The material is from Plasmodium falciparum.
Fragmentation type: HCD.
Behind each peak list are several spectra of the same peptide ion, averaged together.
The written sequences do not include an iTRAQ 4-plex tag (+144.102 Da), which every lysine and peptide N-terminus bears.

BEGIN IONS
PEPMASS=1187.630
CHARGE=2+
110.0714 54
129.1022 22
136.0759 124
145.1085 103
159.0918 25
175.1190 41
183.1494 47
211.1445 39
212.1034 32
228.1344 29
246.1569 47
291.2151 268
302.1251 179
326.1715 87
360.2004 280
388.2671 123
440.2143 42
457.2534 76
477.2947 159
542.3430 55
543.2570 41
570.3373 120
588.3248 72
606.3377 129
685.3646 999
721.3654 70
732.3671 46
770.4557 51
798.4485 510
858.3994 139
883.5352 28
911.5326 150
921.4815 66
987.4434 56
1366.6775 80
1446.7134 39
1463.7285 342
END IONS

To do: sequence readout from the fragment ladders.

A neutral mass of 2373.245 Da follows from the precursor at m/z 1187.630 with charge 2+.

Series: y; read from: C-terminus; start: water plus a proton (19.018):
y1 291.2151: +272.1973 = K(+144.10)
y2 477.2947: +186.0796 = W
y3 606.3377: +129.0430 = E
y4 721.3654: +115.0277 = D
y6 921.4815: +200.1161 = possibly L/I + S, or T + V (order not shown)
y(n) 1366.6775: +445.1960 = residues left unassigned
y(n) 1463.7285: +97.0510 = P
The gap from the last y ion to the whole peptide (MH+) is 910.52, which corresponds to residues left unassigned

The b-ion series, read from the N-terminus, with a start of 1.007 (one proton):
b1 246.1569: +245.1496 = T with the terminal +144.10
b2 360.2004: +114.0435 = N
b3 457.2534: +97.0530 = P
b4 570.3373: +113.0839 = L/I
b5 685.3646: +115.0273 = D
b6 798.4485: +113.0839 = L/I
b7 911.5326: +113.0841 = L/I

Combined: TNPLDLLP[445.1960][200.1161]DEWK. These steps give only the mass of each gap. Leu and Ile weigh the same, so both are written L.

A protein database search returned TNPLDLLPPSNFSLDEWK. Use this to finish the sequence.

445.1960: PSNF, 445.196 by calculation
200.1161: SL, 200.116 by calculation
Whole peptide: calculated 2373.246 Da, measured 2373.245.

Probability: 0.99
Ion assignments: 145.1085 = whole tag | 159.0918 = immonium W | 183.1494 = int. PL-CO | 211.1445 = int. PL | 212.1034 = int. NP | 246.1569 = b1 | 291.2151 = y1 | 326.1715 = int. PLD | 360.2004 = b2 | 440.2143 = int. NPLD | 457.2534 = b3 | 477.2947 = y2 | 542.3430 = a4 | 543.2570 = int. PPSNF | 570.3373 = b4 | 588.3248 = y3-H2O | 606.3377 = y3 | 685.3646 = b5 | 721.3654 = y4 | 732.3671 = y11(2+) | 770.4557 = a6 | 798.4485 = b6 | 883.5352 = a7 | 911.5326 = b7 | 921.4815 = y6 | 1366.6775 = y10 | 1446.7134 = y11-NH3 | 1463.7285 = y11